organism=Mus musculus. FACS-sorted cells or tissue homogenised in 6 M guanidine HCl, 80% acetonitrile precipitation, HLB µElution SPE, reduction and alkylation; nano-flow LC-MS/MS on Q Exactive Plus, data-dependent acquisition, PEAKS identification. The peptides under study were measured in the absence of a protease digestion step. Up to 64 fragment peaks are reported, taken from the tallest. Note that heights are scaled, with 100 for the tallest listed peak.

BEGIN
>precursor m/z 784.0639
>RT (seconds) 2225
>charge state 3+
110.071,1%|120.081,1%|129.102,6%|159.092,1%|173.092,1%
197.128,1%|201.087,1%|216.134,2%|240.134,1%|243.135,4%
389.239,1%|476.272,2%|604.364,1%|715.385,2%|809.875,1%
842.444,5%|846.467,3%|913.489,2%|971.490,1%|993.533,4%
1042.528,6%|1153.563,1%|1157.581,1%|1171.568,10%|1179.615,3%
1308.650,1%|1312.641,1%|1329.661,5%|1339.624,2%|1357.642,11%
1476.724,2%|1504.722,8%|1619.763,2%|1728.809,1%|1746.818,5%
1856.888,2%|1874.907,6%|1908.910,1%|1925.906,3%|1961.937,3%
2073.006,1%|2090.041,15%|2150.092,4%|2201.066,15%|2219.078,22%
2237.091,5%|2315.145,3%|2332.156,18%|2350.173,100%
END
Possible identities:
1. AEKNRKDAEEWFNQKSKEL (99%)
Modifications: none | Molecular formula: C102H160N30O34 | Theoretical neutral mass: 2349.1713 Da | Matched intensity: 84% | Bond coverage: 13 of 18 | Protein match: Keratin, type I cytoskeletal 10 (Krt10, P02535) | Location: 327-345 | Species: Mus musculus | Precursor neutral mass: 2349.170 Da
Ion assignments:
120.081	immonium F
159.092	immonium W
173.092	a2
201.087	b2
216.134	KS internal
243.135	y2-H2O
389.239	y3
476.272	y4
604.364	y5
809.875	b13++
842.444	b7
846.467	y7
913.489	b8
993.533	y8
1042.528	b9
1153.563	b10-H2O
1171.568	b10
1179.615	y9
1308.650	y10
1329.661	a11
1339.624	b11-H2O
1357.642	b11
1476.724	a12
1504.722	b12
1728.809	b14-H2O
1746.818	b14
1856.888	b15-H2O
1874.907	b15
1961.937	b16
2073.006	b17-NH3
2090.041	b17
2150.092	y17
2201.066	b18-H2O
2219.078	b18
2350.173	precursor